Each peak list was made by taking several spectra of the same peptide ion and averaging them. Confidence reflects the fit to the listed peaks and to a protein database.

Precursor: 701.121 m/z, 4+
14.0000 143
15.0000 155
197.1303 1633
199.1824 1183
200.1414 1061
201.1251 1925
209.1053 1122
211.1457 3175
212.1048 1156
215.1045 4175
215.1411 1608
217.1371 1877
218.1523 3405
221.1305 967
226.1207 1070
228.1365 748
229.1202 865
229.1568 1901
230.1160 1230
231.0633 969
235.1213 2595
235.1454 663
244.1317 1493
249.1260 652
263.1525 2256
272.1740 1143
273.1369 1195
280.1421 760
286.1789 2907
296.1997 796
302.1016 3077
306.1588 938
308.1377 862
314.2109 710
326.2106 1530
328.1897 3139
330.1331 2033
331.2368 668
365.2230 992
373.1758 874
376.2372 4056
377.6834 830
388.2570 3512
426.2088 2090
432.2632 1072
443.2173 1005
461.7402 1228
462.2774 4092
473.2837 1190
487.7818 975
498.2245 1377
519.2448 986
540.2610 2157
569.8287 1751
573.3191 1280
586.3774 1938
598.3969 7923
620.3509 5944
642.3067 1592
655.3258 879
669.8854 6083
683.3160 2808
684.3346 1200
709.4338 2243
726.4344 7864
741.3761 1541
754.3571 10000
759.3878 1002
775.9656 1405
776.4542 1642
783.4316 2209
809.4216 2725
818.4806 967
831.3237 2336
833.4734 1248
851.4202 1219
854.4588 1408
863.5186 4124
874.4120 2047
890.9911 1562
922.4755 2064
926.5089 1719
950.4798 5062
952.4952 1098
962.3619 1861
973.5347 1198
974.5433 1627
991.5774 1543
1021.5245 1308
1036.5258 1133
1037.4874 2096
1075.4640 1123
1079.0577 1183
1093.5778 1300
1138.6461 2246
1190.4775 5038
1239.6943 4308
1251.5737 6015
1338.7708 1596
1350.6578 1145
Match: DVYPHAAPVADDVLVTFQHQPIGLAK (prob. 99%)
Modifications: none
Formula: C129H197N33O37
Matched intensity: 60%
Order taken from the database: D1-V2, Y3-A6, H19-Q20, P21-I22, A25-K26
Fragment annotation:
- int. PV, 197.1303
- y2-H2O, 200.1414
- y2-NH3, 201.1251
- int. HA, 209.1053
- int. PI, 211.1457
- b2, 215.1045
- y2, 218.1523
- int. TF-CO, 221.1305
- int. QP, 226.1207
- int. DD, 231.0633
- int. PH, 235.1213
- int. TF, 249.1260
- int. HAA, 280.1421
- int. ADD, 302.1016
- int. PHA, 306.1588
- y3-NH3, 314.2109
- int. DVL, 328.1897
- int. DDV, 330.1331
- y3, 331.2368
- b7++, 377.6834
- y4, 388.2570
- b8++, 426.2088
- y8++, 432.2632
- int. DDVL, 443.2173
- y9-NH3++, 487.7818
- int. PVADD, 498.2245
- y10++, 569.8287
- int. PHAAPV, 573.3191
- y6, 598.3969
- y11++, 620.3509
- a6, 655.3258
- y12++, 669.8854
- b6, 683.3160
- y7-NH3, 709.4338
- b7, 754.3571
- y14++, 775.9656
- y14++ iso1, 776.4542
- y15++, 833.4734
- b8, 851.4202
- y8, 863.5186
- y16++, 890.9911
- a9, 922.4755
- y17++, 926.5089
- b9, 950.4798
- y9-NH3, 974.5433
- y9, 991.5774
- b10, 1021.5245
- y10, 1138.6461
- y11, 1239.6943
- b12, 1251.5737
- y12, 1338.7708
- b13, 1350.6578

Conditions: Organism: Escherichia coli. MS2 fragmentation method: HCD.